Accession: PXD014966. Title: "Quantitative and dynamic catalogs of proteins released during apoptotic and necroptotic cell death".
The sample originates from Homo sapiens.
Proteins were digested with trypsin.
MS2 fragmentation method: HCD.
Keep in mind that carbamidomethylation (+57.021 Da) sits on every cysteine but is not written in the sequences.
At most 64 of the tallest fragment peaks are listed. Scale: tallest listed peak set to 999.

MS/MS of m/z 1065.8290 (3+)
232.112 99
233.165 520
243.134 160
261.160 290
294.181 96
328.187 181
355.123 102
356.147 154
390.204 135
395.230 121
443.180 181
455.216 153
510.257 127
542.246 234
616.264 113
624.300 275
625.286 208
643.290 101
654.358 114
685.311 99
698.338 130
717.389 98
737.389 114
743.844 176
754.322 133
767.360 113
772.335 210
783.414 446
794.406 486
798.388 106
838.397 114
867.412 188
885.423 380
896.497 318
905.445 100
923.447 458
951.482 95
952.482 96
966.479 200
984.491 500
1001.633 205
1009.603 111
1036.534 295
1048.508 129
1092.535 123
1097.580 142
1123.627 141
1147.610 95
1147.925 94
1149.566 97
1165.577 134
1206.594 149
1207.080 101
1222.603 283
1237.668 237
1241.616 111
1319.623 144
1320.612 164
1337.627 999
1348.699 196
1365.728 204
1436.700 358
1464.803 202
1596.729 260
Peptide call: SPEEVTELVLDNCLCVN[Deamidated]GEIEGLNDTFK, high, 99%
Chemical formula: C135H215N33O52S2
Precursor error: +0.5 ppm
Explained intensity: 59%
Protein match: Acidic leucine-rich nuclear phosphoprotein 32 family member E (ANP32E, Q9BTT0)
Precursor neutral mass: 3194.465 Da
What each peak is: EL internal (243.134), y2 (294.181), VLD internal (328.187), PEE internal (356.147), y3 (395.230), b4 (443.180), PEEV internal (455.216), y4 (510.257), b5 (542.246), y5 (624.300), b6-H2O (625.286), b6 (643.290), PEEVTE internal (685.311), y6 (737.389), b7-H2O (754.322), b7 (772.335), y7 (794.406), b8-H2O (867.412), b8 (885.423), y8-H2O (905.445), y8 (923.447), b9-H2O (966.479), b9 (984.491), y9 (1036.534), b10 (1097.580), y10 (1165.577), y11 (1222.603), y12-H2O (1319.623), y12-NH3 (1320.612), y12 (1337.627), y13 (1436.700), y14 (1596.729)